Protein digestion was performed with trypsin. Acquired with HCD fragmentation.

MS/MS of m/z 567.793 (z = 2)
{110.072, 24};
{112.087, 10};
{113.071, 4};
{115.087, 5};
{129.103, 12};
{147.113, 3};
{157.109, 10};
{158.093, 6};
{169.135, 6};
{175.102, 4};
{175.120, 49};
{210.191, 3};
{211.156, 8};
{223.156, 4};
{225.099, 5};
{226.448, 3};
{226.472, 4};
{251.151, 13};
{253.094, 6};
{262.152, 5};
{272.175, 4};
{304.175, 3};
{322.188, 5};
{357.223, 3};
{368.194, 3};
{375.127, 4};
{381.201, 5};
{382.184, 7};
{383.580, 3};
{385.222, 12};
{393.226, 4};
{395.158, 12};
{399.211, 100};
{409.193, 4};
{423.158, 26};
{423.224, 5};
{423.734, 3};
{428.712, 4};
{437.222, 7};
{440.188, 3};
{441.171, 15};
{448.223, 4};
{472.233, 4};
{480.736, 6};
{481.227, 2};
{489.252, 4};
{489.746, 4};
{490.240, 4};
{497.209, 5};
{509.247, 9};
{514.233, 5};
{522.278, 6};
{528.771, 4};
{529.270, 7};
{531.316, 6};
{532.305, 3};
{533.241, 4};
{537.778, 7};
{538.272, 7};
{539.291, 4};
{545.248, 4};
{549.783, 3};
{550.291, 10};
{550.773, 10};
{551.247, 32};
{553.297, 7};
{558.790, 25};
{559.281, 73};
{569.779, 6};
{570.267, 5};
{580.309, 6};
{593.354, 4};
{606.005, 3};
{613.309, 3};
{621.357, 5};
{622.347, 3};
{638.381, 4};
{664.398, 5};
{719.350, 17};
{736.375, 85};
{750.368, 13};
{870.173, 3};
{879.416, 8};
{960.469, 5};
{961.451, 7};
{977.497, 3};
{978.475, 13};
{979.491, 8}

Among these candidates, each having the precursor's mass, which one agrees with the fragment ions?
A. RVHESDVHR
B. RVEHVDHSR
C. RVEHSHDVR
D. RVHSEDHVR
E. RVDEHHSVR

Answer: B
Ion types: b and y; matched: 8 for A, 16 for B, 10 for C, 6 for D and 6 for E.

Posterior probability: 0.99
Assigned peaks: {"110.072": "imm. H", "112.087": "imm. R-NH3", "157.109": "y1-H2O+", "158.093": "y1-NH3+", "175.120": "y1+", "225.099": "internal HS", "253.094": "internal DH", "262.152": "y2+", "357.223": "a3+", "368.194": "b3-NH3+", "381.201": "y3-H2O+", "382.184": "y3-NH3+", "385.222": "b3+", "399.211": "y3+", "428.712": "b7-NH3++", "437.222": "b7++", "480.736": "b8++", "481.227": "y8-NH3++", "489.746": "y8++", "497.209": "y4-NH3+", "514.233": "y4+", "522.278": "b4+", "558.790": "p-H2O++", "559.281": "p-NH3++", "593.354": "a5+", "613.309": "y5+", "621.357": "b5+", "719.350": "b6-NH3+", "736.375": "b6+", "750.368": "y6+", "879.416": "y7+", "960.469": "b8+", "961.451": "y8-NH3+", "978.475": "y8+"}